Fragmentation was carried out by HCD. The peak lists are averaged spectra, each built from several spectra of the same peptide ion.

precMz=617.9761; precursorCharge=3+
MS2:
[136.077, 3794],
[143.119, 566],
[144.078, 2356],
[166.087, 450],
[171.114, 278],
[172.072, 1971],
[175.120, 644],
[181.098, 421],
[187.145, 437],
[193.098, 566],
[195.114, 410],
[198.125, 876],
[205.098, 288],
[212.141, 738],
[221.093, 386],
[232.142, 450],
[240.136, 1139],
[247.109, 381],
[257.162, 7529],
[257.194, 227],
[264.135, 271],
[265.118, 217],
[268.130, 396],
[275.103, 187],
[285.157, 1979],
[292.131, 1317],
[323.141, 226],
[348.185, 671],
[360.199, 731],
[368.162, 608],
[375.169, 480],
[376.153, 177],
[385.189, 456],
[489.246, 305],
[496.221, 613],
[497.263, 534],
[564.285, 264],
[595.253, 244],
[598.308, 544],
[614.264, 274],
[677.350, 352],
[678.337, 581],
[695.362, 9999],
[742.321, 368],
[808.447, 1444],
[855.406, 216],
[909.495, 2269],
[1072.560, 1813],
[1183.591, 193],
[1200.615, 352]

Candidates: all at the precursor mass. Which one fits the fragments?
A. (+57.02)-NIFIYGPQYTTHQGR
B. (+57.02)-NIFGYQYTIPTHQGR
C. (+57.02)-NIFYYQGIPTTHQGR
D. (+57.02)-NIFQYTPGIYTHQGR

Candidate B: (+57.02)-NIFGYQYTIPTHQGR.

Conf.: confident, 99%
Annotation: {"imm Y": 136.077, "a1": 144.078, "b1": 172.072, "y1": 175.120, "internal GY-CO": 193.098, "internal FG": 205.098, "internal GY": 221.093, "y2": 232.142, "internal YT-H2O": 247.109, "a2": 257.162, "internal YQ-CO": 264.135, "internal YT": 265.118, "b2-NH3": 268.130, "b2": 285.157, "internal YQ": 292.131, "y6++": 348.185, "y3": 360.199, "internal FGY": 368.162, "b4": 489.246, "internal FGYQ": 496.221, "y4": 497.263, "y5": 598.308, "y6-H2O": 677.350, "y6-NH3": 678.337, "y6": 695.362, "y7": 808.447, "y8": 909.495, "y9": 1072.560, "y10-NH3": 1183.591, "y10": 1200.615}